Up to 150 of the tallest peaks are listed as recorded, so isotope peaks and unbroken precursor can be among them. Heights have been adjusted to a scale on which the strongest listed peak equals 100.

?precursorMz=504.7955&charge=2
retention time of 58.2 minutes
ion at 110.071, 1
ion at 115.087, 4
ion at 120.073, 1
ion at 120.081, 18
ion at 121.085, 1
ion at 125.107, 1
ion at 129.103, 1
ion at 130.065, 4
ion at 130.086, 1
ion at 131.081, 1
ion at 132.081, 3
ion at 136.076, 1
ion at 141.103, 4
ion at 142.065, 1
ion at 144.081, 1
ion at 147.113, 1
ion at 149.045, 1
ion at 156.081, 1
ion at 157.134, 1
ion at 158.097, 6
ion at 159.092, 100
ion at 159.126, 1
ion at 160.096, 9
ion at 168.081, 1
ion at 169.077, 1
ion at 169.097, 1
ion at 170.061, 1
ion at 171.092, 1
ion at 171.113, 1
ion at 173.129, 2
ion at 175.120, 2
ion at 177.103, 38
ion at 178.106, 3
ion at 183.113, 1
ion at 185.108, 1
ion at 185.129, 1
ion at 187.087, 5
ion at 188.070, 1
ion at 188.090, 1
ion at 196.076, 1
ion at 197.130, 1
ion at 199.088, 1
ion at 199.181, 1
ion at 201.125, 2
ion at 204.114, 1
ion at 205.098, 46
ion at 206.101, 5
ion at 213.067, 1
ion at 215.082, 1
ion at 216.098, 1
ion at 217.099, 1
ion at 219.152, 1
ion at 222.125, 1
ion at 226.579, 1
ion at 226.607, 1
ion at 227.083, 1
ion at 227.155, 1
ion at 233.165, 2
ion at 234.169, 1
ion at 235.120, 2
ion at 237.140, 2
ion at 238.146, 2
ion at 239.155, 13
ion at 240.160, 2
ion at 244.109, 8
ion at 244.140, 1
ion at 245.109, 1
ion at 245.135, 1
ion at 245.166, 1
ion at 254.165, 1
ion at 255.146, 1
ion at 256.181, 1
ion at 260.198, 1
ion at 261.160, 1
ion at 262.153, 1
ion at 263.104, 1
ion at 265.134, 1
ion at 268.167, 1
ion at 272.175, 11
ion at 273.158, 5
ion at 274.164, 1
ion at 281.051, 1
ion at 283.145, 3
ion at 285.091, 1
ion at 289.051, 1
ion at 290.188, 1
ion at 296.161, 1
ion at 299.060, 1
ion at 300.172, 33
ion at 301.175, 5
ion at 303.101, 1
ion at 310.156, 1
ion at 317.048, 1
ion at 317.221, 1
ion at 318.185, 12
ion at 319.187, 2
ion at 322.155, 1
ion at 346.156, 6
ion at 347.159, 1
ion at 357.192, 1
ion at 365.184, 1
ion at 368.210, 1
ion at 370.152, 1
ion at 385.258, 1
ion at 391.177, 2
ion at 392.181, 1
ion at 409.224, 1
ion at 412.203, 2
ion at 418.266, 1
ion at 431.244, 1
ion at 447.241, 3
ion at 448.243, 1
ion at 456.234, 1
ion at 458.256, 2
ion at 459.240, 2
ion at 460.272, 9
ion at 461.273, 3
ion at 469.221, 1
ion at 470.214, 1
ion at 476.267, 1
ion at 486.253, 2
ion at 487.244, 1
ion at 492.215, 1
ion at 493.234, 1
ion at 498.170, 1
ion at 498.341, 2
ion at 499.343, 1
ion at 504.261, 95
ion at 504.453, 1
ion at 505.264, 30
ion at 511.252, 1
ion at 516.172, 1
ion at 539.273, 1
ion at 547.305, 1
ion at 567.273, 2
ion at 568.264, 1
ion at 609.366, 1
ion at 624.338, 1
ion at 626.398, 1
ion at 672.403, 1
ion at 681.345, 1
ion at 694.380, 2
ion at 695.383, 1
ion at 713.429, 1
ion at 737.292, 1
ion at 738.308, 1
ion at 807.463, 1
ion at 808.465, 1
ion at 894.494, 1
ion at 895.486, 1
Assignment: [-17.0265]-QLASQLIPR
Confidence: moderate, 70%
Could also be: LSIFETGIK isolated at M+1, very weak, 5%
The fragments do not clearly separate these candidates.
What each peak is (best match): 175.120 y1+ | 197.130 a2+ | 255.146 y2-NH3+ | 268.167 a3+ | 272.175 y2+ | 296.161 b3+ | 365.184 b4-H2O+ | 385.258 y3+ | 493.234 b5-H2O+ | 498.341 y4+ | 499.343 y4+ iso1 | 511.252 b5+ | 609.366 y5-NH3+ | 624.338 b6+ | 626.398 y5+ | 713.429 y6+

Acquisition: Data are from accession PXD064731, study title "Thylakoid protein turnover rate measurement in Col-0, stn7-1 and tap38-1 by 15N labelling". Taxonomy: Arabidopsis thaliana. Recorded for this sample: strain: Col-0; genotype: wild type; treatment: 15N metabolic labelling. Protease used: trypsin. How were the spectra acquired? On Orbitrap Exploris 240, using HCD.